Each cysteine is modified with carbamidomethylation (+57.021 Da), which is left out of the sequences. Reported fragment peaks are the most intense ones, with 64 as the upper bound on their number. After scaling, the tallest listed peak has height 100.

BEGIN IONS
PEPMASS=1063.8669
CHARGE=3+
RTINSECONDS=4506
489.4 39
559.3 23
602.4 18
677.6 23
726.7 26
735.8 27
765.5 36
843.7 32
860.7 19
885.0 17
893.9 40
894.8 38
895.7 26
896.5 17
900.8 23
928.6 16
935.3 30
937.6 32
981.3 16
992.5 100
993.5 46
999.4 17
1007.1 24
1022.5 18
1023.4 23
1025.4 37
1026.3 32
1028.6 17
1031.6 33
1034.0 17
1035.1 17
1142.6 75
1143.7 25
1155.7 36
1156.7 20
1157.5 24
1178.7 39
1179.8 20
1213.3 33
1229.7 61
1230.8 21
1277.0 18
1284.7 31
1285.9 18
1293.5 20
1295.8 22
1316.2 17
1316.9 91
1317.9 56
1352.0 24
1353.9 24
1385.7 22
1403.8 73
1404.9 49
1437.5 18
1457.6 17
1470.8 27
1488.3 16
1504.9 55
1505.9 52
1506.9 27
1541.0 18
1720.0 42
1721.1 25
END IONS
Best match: KSVEDLRNNVESVSQTSSSTFEYITQLK (fairly high)
PTMs: none
Formula: C136H221N37O51
Precursor error: -1.5 ppm
Share of listed intensity explained: 55%
Bonds covered: 13 of 27
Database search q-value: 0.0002
Order not fixed by the main ion series: K1-S2, V3-D5, L6-V10, S12-V13, S14-Q15, T20-E22, T25-K28
Explained peaks:
489.4 y4
602.4 y5
765.5 y6
1142.6 y9
1229.7 y10
1403.8 y12
1504.9 y13
1720.0 y15
860.7 y15²⁺
1316.2 y23²⁺
992.5 y26³⁺
559.3 b5
1155.7 b10
1284.7 b11
1470.8 b13
843.7 b15²⁺
893.9 b16²⁺
937.6 b17²⁺
981.3 b18²⁺
1213.3 b22²⁺
1353.9 b12-H2O
885.0 b16-H2O²⁺
928.6 b17-H2O²⁺
1028.6 a9
1143.7 y9 13C
1156.7 b10 13C
1230.8 y10 13C
1285.9 b11 13C
1404.9 y12 13C
1505.9 y13 13C
1721.1 y15 13C

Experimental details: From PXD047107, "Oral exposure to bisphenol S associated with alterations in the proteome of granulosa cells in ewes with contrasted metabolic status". The sample comes from Ovis aries. Recorded for this sample: strain: Ile-de-France; material: granulosa cells from preovulatory follicles; fraction: gel band 1. Protease for the digest: trypsin. Source instrument: LTQ Orbitrap Velos. Fragment masses are of low resolution, good to about 0.5 m/z.